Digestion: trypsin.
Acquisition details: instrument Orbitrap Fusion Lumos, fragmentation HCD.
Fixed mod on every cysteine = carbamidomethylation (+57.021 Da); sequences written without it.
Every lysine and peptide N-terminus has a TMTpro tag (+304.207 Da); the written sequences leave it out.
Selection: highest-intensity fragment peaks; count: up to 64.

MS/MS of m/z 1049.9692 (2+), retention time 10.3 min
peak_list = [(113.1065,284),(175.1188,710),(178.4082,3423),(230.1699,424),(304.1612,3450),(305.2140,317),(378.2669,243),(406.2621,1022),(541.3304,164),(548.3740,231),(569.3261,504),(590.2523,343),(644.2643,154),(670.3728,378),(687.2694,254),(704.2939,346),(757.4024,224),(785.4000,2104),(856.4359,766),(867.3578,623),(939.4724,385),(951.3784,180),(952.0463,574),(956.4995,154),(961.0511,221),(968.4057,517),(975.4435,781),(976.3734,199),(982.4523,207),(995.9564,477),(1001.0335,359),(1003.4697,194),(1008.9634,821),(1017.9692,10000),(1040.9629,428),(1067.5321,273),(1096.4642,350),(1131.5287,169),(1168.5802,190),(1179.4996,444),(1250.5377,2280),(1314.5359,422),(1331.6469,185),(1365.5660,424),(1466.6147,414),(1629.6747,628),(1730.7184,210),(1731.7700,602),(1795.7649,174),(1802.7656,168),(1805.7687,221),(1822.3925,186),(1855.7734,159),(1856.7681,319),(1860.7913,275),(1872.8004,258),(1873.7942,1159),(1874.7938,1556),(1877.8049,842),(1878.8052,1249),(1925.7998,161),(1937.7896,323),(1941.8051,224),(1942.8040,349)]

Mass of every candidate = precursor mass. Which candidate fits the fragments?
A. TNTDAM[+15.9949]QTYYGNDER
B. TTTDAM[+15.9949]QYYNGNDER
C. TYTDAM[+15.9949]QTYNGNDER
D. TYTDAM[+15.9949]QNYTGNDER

C

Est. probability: 0.99
What each peak is:
ion	m/z
y1	175.1188
y2	304.1612
tag ion	305.2140
a1	378.2669
b1	406.2621
a2	541.3304
b2	569.3261
y5	590.2523
b3	670.3728
y6-NH3	687.2694
y6	704.2939
a4	757.4024
b4	785.4000
b5	856.4359
y7	867.3578
b6-CH4SO	939.4724
y8-NH3	951.3784
y8	968.4057
b6	1003.4697
precursor-CH4SO²⁺	1017.9692
precursor-H2O²⁺	1040.9629
b7-CH4SO	1067.5321
y9	1096.4642
b7	1131.5287
b8-CH4SO	1168.5802
y10-CH4SO	1179.4996
y11-CH4SO	1250.5377
y11	1314.5359
b9-CH4SO	1331.6469
y12-CH4SO	1365.5660
y13-CH4SO	1466.6147
y14-CH4SO	1629.6747
b13-CH4SO	1731.7700
b13	1795.7649